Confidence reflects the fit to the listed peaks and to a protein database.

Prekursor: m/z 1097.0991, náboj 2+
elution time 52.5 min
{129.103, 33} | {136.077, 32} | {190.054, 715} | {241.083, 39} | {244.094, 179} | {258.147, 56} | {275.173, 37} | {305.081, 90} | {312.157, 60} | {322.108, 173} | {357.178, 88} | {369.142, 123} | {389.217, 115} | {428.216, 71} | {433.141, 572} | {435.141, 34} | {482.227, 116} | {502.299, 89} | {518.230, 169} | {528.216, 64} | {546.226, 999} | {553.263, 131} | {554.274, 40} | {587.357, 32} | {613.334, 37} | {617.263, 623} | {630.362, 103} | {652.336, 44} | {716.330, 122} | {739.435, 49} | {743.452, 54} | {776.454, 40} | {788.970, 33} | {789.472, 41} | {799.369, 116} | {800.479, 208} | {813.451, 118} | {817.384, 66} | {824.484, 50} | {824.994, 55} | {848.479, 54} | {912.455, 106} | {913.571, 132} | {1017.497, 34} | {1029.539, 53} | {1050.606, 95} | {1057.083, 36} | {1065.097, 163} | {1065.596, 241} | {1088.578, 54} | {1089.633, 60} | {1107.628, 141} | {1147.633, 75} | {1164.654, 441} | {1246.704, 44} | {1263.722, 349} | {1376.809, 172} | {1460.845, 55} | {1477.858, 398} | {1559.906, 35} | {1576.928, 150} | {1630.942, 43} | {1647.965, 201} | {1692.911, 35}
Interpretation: (ac)-M(ox)DQIAVTIVGGHLGLQLNQK
Posterior probability: 99%
Modifications: acetylation on the N-terminus and oxidation on M1 | Elemental formula: C95H161N27O30S | Calculated mass: 2192.1623 Da | Backbone bonds with an ion: 16 of 19 | Protein match: N-acetylaspartylglutamate synthase A (RIMKLA, Q8IXN7) | Taxon: Homo sapiens
Peak identities:
| m/z | ion |
|---|---|
| 275.17 | y2+ |
| 389.22 | y3+ |
| 502.30 | y4+ |
| 630.36 | y5+ |
| 743.45 | y6+ |
| 1050.61 | y9+ |
| 1107.63 | y10+ |
| 1164.65 | y11+ |
| 1263.72 | y12+ |
| 1376.81 | y13+ |
| 1477.86 | y14+ |
| 739.44 | y14++ |
| 1576.93 | y15+ |
| 788.97 | y15++ |
| 1647.97 | y16+ |
| 824.48 | y16++ |
| 190.05 | b1+ |
| 305.08 | b2+ |
| 433.14 | b3+ |
| 546.23 | b4+ |
| 617.26 | b5+ |
| 716.33 | b6+ |
| 817.38 | b7+ |
| 1029.54 | b9+ |
| 129.10 | y1-H2O+ |
| 258.15 | y2-NH3+ |
| 613.33 | y5-NH3+ |
| 1147.63 | y11-NH3+ |
| 1246.70 | y12-NH3+ |
| 1460.85 | y14-NH3+ |
| 1559.91 | y15-NH3+ |
| 1630.94 | y16-NH3+ |
| 241.08 | b2-CH4SO+ |
| 369.14 | b3-CH4SO+ |
| 482.23 | b4-CH4SO+ |
| 528.22 | b4-H2O+ |
| 553.26 | b5-CH4SO+ |
| 652.34 | b6-CH4SO+ |
| 799.37 | b7-H2O+ |
| 912.46 | b8-H2O+ |
| 518.23 | a4+ |
| 1065.10 | p-CH4SO++ |
| 1088.58 | p-NH3++ |
| 244.09 | DQ internal |
| 357.18 | DQI internal |
| 428.22 | DQIA internal |
| 789.47 | y15++ 13C |
| 1065.60 | p-CH4SO++ 13C |

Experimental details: The sample originates from Homo sapiens. The method of fragmentation was HCD.